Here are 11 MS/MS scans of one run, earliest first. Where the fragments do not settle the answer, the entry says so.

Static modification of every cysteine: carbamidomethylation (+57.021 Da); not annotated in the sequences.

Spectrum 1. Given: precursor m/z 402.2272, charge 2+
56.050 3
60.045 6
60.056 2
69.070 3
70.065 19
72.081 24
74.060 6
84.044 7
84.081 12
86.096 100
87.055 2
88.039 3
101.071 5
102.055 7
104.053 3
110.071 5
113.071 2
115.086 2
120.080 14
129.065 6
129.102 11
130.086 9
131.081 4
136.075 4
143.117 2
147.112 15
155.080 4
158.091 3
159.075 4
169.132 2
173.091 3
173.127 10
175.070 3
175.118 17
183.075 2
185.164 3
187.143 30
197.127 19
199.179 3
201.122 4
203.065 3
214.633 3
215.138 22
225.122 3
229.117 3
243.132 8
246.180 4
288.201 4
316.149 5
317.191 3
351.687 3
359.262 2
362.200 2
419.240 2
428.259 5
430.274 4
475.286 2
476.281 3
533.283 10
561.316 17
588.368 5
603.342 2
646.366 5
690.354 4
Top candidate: LEMLAAR
Confidence: 85%
Bonds covered: 5 of 6; Source protein: Spectrin beta chain (SPTBN2, A0A671YL46); Protein positions: 423-429; Order not shown by the fragments: none
Explained peaks: {"84.044": "E-18 immonium", "86.096": "L/I immonium", "102.055": "E immonium", "104.053": "M immonium", "158.091": "y1-17", "175.118": "y1", "215.138": "a2", "225.122": "b2-18", "243.132": "b2", "317.191": "y3", "430.274": "y4", "561.316": "y5", "690.354": "y6"}

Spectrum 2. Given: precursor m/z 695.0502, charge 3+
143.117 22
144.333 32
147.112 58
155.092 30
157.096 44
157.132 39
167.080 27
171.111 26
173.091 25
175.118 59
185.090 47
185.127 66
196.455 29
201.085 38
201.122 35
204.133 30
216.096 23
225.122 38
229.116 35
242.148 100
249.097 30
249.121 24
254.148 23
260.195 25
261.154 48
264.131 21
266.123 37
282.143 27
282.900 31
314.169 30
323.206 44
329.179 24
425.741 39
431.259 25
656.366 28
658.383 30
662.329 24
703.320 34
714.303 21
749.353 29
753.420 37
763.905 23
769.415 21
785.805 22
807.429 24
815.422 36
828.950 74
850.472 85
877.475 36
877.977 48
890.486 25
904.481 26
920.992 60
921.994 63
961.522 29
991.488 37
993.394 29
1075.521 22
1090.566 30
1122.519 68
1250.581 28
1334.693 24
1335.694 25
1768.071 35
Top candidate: unidentified

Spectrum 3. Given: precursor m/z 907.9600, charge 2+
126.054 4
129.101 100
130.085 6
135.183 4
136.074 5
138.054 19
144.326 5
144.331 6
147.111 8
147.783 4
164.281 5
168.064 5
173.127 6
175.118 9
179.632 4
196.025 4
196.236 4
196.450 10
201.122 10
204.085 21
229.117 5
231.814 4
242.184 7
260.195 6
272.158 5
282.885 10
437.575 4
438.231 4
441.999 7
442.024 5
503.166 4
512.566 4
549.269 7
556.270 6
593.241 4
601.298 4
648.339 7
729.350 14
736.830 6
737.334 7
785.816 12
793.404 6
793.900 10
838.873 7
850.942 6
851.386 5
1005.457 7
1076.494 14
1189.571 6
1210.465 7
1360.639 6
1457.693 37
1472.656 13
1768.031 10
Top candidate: no peptide assigned

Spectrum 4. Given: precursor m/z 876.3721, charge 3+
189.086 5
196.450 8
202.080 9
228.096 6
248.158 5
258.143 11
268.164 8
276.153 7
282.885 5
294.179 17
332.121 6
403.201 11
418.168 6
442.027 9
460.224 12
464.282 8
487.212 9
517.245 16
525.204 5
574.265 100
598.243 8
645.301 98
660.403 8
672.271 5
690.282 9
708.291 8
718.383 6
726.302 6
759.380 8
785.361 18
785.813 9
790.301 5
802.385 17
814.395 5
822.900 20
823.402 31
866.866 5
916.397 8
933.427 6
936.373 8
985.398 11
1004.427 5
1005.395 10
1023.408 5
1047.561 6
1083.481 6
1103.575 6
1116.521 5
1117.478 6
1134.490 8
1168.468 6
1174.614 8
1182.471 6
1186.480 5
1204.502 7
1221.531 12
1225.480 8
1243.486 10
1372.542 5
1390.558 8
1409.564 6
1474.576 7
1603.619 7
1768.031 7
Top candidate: no reliable match

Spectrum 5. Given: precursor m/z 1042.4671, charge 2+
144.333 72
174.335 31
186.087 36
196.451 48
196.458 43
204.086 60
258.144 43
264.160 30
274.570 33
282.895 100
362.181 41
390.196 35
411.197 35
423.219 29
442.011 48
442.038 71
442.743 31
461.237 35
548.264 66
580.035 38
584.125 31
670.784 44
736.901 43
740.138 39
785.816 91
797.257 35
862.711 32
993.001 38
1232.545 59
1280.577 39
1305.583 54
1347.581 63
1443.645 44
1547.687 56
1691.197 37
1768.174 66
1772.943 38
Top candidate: none found

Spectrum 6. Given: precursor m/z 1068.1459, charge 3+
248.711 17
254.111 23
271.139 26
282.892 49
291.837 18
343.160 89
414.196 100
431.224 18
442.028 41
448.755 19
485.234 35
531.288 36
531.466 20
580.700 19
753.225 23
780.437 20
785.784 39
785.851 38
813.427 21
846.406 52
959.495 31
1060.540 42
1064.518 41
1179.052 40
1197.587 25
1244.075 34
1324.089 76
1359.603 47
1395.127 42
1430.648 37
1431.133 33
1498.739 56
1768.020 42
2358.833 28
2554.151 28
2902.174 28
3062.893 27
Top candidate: unidentified

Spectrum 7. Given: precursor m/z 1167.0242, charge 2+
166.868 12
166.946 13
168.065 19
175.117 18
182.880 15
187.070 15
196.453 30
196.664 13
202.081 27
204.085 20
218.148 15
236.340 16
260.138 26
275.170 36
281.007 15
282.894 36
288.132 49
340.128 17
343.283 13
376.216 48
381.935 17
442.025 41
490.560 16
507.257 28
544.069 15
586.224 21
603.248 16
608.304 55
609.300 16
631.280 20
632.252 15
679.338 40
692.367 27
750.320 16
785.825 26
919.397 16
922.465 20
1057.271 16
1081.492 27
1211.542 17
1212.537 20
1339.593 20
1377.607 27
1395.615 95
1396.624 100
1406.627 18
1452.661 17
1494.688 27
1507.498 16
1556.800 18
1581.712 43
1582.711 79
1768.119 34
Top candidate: no reliable match

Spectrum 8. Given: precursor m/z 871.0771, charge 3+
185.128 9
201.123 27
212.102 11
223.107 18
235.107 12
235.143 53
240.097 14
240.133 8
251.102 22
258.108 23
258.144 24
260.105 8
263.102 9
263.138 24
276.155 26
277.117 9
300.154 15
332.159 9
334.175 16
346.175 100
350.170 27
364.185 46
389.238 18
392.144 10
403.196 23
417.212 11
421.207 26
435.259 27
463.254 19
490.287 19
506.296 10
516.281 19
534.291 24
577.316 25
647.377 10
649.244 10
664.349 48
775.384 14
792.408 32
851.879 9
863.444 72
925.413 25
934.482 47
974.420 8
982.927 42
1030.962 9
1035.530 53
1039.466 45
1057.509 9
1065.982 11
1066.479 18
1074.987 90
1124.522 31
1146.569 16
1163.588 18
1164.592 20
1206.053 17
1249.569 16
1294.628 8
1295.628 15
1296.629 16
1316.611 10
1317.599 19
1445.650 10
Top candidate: none found

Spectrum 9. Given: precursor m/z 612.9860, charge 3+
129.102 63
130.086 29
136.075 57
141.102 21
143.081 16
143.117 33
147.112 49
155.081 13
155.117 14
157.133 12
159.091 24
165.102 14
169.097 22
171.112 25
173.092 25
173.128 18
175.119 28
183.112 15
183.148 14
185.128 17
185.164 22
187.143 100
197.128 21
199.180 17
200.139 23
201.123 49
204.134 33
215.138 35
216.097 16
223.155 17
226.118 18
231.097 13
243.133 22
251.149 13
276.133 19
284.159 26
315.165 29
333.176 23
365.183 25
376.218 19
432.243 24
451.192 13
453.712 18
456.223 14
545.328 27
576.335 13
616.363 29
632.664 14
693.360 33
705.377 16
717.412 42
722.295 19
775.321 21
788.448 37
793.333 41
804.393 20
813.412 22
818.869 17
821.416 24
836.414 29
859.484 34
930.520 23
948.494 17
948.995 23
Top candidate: no peptide assigned

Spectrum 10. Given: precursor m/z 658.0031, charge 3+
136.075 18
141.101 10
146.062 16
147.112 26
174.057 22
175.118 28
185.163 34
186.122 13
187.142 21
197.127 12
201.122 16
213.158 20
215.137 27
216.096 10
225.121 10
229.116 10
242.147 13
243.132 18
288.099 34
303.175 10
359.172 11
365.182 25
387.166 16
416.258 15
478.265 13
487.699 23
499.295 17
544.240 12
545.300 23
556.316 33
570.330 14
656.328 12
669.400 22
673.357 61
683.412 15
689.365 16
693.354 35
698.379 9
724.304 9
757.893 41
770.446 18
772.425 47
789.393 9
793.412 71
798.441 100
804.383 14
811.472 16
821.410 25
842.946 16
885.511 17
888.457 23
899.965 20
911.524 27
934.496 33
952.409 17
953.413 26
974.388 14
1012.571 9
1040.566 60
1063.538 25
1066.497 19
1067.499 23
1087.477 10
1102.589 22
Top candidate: unidentified

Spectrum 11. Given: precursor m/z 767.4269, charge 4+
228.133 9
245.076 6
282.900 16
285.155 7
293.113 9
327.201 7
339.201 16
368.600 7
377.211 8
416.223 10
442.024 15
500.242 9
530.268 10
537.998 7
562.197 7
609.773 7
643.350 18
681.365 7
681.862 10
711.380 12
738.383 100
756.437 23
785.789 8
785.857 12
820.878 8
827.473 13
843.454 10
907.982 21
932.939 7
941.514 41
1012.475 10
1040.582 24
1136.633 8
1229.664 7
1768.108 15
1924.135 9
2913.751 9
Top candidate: unidentified

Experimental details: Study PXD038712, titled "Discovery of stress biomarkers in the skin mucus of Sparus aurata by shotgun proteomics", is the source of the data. Organism: Sparus aurata. The sample: material: skin mucus; treatment: repeated net-handling. For digestion, trypsin was used. Note that the instrument was Q Exactive.